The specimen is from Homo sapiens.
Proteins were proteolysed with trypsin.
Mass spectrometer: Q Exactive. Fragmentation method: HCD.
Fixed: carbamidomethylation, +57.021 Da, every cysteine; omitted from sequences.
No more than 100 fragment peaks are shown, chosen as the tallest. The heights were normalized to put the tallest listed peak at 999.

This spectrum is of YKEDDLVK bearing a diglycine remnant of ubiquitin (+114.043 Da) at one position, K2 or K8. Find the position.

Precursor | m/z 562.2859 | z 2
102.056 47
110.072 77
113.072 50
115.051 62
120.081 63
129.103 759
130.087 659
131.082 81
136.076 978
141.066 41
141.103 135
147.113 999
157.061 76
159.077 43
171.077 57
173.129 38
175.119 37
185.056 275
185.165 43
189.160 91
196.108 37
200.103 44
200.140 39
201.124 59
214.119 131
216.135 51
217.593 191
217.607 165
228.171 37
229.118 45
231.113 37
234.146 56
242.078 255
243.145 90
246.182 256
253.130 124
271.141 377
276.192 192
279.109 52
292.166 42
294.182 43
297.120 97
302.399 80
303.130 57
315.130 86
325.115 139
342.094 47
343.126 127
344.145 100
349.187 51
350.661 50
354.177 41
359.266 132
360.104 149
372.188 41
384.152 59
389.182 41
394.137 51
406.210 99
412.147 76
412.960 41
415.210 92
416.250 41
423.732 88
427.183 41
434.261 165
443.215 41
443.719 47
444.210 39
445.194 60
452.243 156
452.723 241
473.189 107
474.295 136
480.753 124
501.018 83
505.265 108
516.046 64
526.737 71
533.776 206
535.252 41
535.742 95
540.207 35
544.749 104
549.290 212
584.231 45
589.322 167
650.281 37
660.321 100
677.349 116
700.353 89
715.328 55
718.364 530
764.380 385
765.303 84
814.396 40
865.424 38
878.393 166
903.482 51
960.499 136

The answer is K2, corresponding to YK[GG]EDDLVK. Judged by y1 at 147.113, y2 at 246.182 and y6 at 718.364, the fit is to K2 and not to K8.

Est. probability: 99%
Peak labels: 102.056 (immonium E), 129.103 (y1-H2O), 130.087 (y1-NH3), 136.076 (immonium Y), 147.113 (y1), 228.171 (y2-H2O), 246.182 (y2), 342.094 (int. EDD-H2O), 344.145 (int. DDL), 359.266 (y3), 360.104 (int. EDD), 389.182 (b2-NH3), 406.210 (b2), 443.215 (int. DDLV), 473.189 (int. EDDL), 474.295 (y4), 480.753 (y7^2), 535.252 (b3), 589.322 (y5), 650.281 (b4), 700.353 (y6-H2O), 718.364 (y6), 765.303 (b5), 878.393 (b6), 960.499 (y7)